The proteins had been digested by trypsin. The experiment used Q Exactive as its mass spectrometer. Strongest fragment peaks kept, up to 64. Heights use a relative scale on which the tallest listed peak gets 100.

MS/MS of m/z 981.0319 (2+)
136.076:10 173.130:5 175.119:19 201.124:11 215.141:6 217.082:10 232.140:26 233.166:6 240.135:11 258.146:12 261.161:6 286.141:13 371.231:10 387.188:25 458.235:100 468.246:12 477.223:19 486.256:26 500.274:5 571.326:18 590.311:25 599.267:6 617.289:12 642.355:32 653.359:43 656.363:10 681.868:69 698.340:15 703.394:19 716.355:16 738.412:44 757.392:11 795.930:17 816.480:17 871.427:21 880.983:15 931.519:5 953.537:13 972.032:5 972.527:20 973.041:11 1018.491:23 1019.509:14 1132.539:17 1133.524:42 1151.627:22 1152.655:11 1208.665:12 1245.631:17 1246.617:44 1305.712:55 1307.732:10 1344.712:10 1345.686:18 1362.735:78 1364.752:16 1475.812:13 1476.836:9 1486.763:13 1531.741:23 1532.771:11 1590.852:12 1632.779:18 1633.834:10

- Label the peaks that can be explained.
  175.119 y1+ +R
477.223 y4+ +GNM
590.311 y5+ +L
703.394 y6+ +I
816.480 y7+ +I
953.537 y8+ +H
1151.627 y10+ +PT
1208.665 y11+ +G
1305.712 y12+ +P
653.359 y12++
1362.735 y13+ +G
681.868 y13++
1475.812 y14+ +I
738.412 y14++
1590.852 y15+ +D
795.930 y15++
880.983 y17++ +GL
931.519 y18++ +T
201.124 b2+ +VT
258.146 b3+ +G
371.231 b4+ +L
486.256 b5+ +D
656.363 b7+ +IG
1344.712 y13-H2O+
1345.686 y13-NH3+
240.135 b3-H2O+
468.246 b5-H2O+
173.130 a2+
972.032 precursor-H2O++
972.527 precursor-NH3++
286.141 int. GLD
387.188 int. TGLD

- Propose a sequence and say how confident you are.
  VTGLDIGPGPTHIILGNMR
How sure: confident, 99%